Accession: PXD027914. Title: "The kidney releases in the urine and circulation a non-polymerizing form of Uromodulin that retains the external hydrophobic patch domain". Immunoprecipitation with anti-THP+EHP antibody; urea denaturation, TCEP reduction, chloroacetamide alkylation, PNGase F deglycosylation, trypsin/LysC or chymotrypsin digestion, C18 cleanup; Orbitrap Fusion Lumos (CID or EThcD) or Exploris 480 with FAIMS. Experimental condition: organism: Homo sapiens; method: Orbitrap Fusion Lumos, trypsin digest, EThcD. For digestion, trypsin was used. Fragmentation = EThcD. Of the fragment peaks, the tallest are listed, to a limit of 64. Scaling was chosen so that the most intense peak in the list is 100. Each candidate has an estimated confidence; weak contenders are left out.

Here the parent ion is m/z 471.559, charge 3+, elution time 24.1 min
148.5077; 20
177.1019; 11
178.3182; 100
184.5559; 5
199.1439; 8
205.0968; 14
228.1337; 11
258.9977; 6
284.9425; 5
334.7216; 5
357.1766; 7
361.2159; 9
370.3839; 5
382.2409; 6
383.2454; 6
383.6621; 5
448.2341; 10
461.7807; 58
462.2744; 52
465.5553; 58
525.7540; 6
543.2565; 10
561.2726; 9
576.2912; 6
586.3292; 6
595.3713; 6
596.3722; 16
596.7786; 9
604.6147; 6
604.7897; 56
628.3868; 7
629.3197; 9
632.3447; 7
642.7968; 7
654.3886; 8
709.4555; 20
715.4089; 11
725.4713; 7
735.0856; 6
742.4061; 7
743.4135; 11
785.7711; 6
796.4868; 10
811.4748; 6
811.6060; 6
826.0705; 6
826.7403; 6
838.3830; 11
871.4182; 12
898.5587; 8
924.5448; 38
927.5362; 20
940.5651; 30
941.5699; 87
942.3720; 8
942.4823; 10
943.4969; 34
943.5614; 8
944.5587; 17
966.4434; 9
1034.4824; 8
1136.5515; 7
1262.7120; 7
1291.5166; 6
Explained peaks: a2 = 177.10, b2 = 205.10, z4 = 448.23, precursor-H2O^3 = 465.56, y9^2 = 525.75, c5 = 543.26, y10^2 = 561.27, z5 = 576.29, z11^2 = 596.78, y11^2 = 604.79, c8 = 838.38, z8 = 871.42, c9 = 966.44, z9 = 1034.48, c11 = 1136.55
Proposed peptide: GFSAYAHSQVAM(ox)K
Conf.: 0.99
Other candidates: none
Mods: oxidation on M12; Elemental formula: C62H93N17O19S; Calculated mass: 1411.6554 Da; Matched intensity: 24%; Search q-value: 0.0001; Measured neutral mass: 1411.655 Da; Residues whose order the peaks leave open: G1-F2, A6-S8, V10-A11, M12-K13